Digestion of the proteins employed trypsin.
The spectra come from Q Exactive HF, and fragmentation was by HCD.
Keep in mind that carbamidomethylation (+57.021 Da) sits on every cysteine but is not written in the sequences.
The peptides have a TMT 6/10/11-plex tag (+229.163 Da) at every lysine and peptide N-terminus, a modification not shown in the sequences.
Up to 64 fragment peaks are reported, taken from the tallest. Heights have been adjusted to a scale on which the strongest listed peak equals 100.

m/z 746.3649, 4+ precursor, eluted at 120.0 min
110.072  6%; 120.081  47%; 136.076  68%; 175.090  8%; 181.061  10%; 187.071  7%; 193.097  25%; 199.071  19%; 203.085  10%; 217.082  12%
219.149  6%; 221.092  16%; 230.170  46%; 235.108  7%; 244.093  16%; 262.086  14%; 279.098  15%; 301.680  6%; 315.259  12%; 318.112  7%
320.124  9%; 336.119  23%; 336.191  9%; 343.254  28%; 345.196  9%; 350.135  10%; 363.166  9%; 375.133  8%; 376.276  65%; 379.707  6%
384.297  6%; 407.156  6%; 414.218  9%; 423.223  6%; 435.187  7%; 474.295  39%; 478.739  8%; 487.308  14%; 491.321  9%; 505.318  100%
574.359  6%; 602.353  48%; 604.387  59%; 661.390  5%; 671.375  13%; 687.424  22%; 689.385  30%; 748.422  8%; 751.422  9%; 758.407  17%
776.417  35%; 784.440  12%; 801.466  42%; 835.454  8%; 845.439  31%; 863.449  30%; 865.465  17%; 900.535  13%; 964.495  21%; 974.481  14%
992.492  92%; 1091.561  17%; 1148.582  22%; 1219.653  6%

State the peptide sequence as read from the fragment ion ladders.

The precursor sits at m/z 746.3649 with charge 4+, so the neutral mass is 2981.430 Da.

The y ions, taken from the C-terminus, build up from water plus a proton (19.018):
y1 376.276: +357.258 = K(+229.16)
y2 505.318: +129.042 = E
y3 604.387: +99.069 = V
y4 751.422: +147.035 = M(+15.99)
y5 865.465: +114.043 = N
Gap between the last y ion and the whole peptide (MH+): 2116.97 = unidentified residues

b ladder, read from the N-terminal end, beginning with a proton (1.007):
b1 343.254: +342.247 = L/I with the terminal +229.16
b2 474.295: +131.041 = M
b3 602.353: +128.058 = Q
b4 689.385: +87.032 = S
b5 776.417: +87.032 = S
b6 863.449: +87.032 = S
b7 992.492: +129.043 = E
b8 1091.561: +99.069 = V
b9 1148.582: +57.021 = G

From b 1148.582, y 865.465 and the neutral mass: 969.40 = unidentified residues

From these steps alone: LMQSSSEVG(969.40 Da)NM(+15.99)VEK. I and L are not distinguished.

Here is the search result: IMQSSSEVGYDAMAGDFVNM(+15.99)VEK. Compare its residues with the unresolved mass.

969.40 = YDAMAGDFV (calculated 969.390)
Total: 2981.423 Da calculated, 2981.430 Da from the precursor.

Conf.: 99%
Interpreted peaks:
120.08 → F immonium
136.08 → Y immonium
175.09 → int. AM-CO
187.07 → int. DA
193.10 → int. GY-CO
199.07 → int. SE-H2O
203.09 → int. AM
217.08 → int. SE
221.09 → int. GY
230.17 → intact tag
244.09 → int. AGD
262.09 → int. NM(+15.99)
279.10 → int. YD
315.26 → a1
318.11 → int. DAM
320.12 → int. GDF
336.12 → int. GYD
343.25 → b1
350.14 → int. YDA
375.13 → int. MAGD
376.28 → y1
407.16 → int. GYDA
435.19 → int. VGYD
474.30 → b2
487.31 → y2-H2O
505.32 → y2
574.36 → a3
602.35 → b3
604.39 → y3
661.39 → a4
671.38 → b4-H2O
687.42 → y4-CH4SO
689.39 → b4
748.42 → a5
751.42 → y4
758.41 → b5-H2O
776.42 → b5
801.47 → y5-CH4SO
835.45 → a6
845.44 → b6-H2O
863.45 → b6
865.47 → y5
900.54 → y6-CH4SO
964.50 → a7
974.48 → b7-H2O
992.49 → b7
1091.56 → b8
1148.58 → b9
1219.65 → y9-CH4SO